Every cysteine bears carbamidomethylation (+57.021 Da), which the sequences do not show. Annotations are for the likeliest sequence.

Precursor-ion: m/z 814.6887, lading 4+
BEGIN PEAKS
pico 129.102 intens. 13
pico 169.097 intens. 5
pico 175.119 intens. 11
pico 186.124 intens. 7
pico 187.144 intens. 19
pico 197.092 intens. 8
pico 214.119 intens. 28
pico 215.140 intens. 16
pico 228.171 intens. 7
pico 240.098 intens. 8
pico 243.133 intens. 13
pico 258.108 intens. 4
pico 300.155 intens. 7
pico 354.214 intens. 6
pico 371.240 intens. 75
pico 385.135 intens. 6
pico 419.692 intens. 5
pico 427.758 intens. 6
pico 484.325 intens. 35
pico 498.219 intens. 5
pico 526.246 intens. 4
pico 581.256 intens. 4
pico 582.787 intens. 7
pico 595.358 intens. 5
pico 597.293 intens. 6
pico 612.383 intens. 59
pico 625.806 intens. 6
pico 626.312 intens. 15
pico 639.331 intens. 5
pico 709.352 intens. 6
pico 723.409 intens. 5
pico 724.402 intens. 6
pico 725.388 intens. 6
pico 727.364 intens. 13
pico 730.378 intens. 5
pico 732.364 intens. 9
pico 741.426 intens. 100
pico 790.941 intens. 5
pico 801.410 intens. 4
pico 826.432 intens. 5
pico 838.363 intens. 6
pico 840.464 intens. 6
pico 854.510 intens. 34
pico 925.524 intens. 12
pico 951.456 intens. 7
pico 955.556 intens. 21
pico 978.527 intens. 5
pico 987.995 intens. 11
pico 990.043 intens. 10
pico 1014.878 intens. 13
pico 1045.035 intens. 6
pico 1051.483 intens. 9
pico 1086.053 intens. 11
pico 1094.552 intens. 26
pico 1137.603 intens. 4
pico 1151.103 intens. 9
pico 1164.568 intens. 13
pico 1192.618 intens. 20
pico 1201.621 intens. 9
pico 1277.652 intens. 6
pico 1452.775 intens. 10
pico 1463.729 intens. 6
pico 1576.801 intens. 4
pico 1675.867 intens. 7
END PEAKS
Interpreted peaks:
175.119  y1
371.240  y3
186.124  y3^2
484.325  y4
612.383  y5
741.426  y6
854.510  y7
427.758  y7^2
955.556  y8
1452.775  y13
790.941  y14^2
840.464  y15^2
925.524  y17^2
990.043  y18^2
1014.878  y27^3
214.119  b2
1051.483  b9
526.246  b9^2
1164.568  b10
582.787  b10^2
1277.652  b11
639.331  b11^2
1463.729  b13
732.364  b13^2
1576.801  b14
1675.867  b15
1094.552  b20^2
1201.621  b22^2
801.410  b22^3
354.214  y3-NH3
595.358  y5-NH3
723.409  y6-H2O
724.402  y6-NH3
197.092  b2-NH3
1192.618  b22-H2O^2
187.144  int IT-CO
215.140  int IT
228.171  int VK
240.098  int EQ-H2O
243.133  int LE
258.108  int EQ
300.155  int LEG
385.135  int PDGD
498.219  int PDGDI
ID: VNPPDHYIDILEGIVKPDGDITIEQLPVR
Chance of being right: 0.99
Modifications: none
Formula: C147H235N37O46
Mass error: +2.1 ppm
Intensity explained: 82%
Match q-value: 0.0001
Source protein: Putative white-brown complex homolog protein 30 (WBC30, Q9SJK6)
Organism: Arabidopsis thaliana
Precursor neutral mass: 3254.726 Da

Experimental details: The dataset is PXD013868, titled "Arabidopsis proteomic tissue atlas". Source organism: Arabidopsis thaliana. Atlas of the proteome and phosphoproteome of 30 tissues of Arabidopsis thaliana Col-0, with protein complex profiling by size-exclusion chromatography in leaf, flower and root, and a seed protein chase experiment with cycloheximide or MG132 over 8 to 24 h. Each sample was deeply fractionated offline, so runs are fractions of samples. Experimental condition: strain: Columbia-0; genotype: wild type. Protein digestion was performed with trypsin. Mass spectrometer: Q Exactive HF. Fragmentation method: HCD.